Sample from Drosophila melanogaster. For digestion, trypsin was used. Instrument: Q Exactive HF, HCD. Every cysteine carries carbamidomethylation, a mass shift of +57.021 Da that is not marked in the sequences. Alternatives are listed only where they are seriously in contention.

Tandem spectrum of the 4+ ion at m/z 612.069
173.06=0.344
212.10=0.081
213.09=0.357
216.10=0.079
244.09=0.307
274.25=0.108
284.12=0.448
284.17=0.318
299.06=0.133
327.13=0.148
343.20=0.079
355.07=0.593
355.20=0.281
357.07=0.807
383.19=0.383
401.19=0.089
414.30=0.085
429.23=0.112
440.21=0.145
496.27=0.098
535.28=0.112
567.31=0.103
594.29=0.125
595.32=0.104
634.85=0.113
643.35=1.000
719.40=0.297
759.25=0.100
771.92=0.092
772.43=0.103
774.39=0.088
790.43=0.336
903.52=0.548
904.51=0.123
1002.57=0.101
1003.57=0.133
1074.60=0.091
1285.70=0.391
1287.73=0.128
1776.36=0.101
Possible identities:
- DGATLQM[Oxidation]GIGSIPDAVLAALHNHK, probable
Mods: oxidation on M7
Elemental formula: C105H173N31O34S
Bond coverage: 10 of 23
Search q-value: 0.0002
Protein: GM14349p (anon-WO0153538.36, Q9VAC1)
Species: Drosophila melanogaster
Stretches of unproven order: D1-G2, T4-I9, G10-I12, P13-A15, A19-L20, H21-N22, H23-K24
Identified fragments:
| m/z | ion |
|---|---|
| 284.17 | y2 |
| 535.28 | y4 |
| 719.40 | y6 |
| 790.43 | y7 |
| 903.52 | y8 |
| 1002.57 | y9 |
| 1285.70 | y12 |
| 643.35 | y12++ |
| 429.23 | y12+++ |
| 771.92 | y15++ |
| 173.06 | b2 |
| 244.09 | b3 |
| 634.85 | y12-NH3++ |
| 327.13 | b4-H2O |
| 440.21 | b5-H2O |
| 216.10 | a3 |
| 213.09 | int(PD) |
| 284.12 | int(PDA) |
| 355.20 | int(GSIP) |
| 383.19 | int(PDAV) |
| 496.27 | int(PDAVL) |
| 772.43 | y15++ iso1 |